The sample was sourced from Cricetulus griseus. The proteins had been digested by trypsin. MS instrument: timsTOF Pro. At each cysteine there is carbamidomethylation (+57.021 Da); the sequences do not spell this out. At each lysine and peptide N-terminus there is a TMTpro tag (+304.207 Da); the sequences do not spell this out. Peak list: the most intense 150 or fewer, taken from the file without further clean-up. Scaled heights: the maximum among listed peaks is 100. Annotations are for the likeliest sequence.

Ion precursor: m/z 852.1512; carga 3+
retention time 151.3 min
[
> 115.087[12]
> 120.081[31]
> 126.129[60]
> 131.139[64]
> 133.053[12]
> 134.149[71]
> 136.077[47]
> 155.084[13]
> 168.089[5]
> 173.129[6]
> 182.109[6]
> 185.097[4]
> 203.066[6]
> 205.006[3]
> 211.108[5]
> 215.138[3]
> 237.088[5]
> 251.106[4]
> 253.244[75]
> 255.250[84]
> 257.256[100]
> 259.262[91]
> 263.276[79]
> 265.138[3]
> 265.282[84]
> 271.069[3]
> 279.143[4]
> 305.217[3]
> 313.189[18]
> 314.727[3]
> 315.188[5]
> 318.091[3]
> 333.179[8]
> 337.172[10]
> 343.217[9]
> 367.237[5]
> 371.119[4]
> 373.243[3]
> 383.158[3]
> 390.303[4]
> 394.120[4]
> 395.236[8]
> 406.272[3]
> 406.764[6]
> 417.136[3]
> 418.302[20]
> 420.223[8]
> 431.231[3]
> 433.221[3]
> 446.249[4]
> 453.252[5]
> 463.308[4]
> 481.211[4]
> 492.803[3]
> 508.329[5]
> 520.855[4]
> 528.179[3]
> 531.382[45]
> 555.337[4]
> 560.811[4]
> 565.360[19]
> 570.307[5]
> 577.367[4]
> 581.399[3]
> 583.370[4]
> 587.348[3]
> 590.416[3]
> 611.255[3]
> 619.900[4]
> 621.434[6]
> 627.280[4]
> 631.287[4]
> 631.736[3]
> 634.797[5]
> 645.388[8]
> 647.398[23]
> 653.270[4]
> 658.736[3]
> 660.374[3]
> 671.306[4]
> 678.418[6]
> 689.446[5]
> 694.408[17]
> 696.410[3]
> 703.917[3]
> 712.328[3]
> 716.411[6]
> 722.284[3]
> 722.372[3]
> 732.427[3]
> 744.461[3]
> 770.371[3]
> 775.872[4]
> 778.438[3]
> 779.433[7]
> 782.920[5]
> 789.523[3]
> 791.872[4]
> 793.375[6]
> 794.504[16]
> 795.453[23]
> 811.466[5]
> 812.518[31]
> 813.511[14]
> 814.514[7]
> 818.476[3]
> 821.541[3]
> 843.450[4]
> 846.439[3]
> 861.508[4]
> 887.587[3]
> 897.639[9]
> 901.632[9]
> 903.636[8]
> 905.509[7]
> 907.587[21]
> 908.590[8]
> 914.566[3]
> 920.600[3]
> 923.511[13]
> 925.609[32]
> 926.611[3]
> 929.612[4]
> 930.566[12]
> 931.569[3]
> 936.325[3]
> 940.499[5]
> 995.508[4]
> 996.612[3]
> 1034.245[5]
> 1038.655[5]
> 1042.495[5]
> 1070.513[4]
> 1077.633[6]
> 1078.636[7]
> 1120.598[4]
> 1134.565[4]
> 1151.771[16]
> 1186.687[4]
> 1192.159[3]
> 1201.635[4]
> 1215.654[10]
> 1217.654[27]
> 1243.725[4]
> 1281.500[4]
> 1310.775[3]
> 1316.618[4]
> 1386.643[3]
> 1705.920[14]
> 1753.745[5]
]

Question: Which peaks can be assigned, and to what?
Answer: 565.36 y2 +NK; 694.41 y3 +E; 795.45 y4 +T; 923.51 y5 +Q; 1316.62 y8 +DDY; 418.30 b1 +I; 531.38 b2 +L; 812.52 b5 +PPS; 925.61 b6 +L; 1151.77 b8 +LI; 778.44 y4-NH3; 905.51 y5-H2O; 453.25 y5-H2O^2; 1386.64 y9-NH3; 794.50 b5-H2O; 907.59 b6-H2O; 390.30 a1; 318.09 internal-SDD; 136.08 immonium Y; 126.13 reporter; 131.14 reporter; 134.15 reporter; 908.59 b6-H2O+i; 926.61 b6+i

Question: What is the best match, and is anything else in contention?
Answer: ILPPSLLISDDYQTENK, confident, 99%

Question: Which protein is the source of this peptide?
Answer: TELO2 interacting protein 2 (Tti2, A0A8C2M6D1), residues 249 to 265.

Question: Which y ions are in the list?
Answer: y2, y3, y4, y5 and y8.

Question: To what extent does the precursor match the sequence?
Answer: theoretical_mz=852.1468; error=+5.1 ppm.